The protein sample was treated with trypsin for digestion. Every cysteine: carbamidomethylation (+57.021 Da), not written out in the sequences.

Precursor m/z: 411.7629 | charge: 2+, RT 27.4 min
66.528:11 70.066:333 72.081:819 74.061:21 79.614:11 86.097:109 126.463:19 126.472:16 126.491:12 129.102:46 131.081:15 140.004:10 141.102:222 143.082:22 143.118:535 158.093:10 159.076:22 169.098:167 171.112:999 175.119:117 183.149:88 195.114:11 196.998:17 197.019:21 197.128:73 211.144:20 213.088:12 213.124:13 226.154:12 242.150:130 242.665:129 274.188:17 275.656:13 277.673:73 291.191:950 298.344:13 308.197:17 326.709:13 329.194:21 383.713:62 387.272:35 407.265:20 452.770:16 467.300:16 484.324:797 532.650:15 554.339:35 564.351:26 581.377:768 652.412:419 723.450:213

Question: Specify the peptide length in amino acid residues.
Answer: Residue count: 8.

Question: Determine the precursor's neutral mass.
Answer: Take the m/z, subtract 1.00728, multiply what remains by 2, and you get 821.511 Da.

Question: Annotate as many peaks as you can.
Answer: immonium P = 70.066; immonium V = 72.081; immonium L/I = 86.097; int AP-28 = 141.102; int AA = 143.082; a2 = 143.118; y1-17 = 158.093; int AP = 169.098; b2 = 171.112; y1 = 175.119; int PI-28 = 183.149; int PP = 195.114; int PI = 211.144; b3 = 242.150; y4^2 = 242.665; y2 = 274.188; y5^2 = 291.191; int PPI = 308.197; y6^2 = 326.709; y3 = 387.272; int PPIV = 407.265; y4-17 = 467.300; y4 = 484.324; y5-17 = 564.351; y5 = 581.377; y6 = 652.412; y7 = 723.450

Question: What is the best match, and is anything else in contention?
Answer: VAAPPIVR, near certain

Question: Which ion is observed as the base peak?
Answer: The m/z 171.112 peak is b2, meaning the first 2 residues (VA), charge 1+.

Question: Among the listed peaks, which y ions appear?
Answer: y1, y2, y3, y4, y5, y6 and y7.

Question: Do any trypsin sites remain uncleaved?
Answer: Missed sites: 0.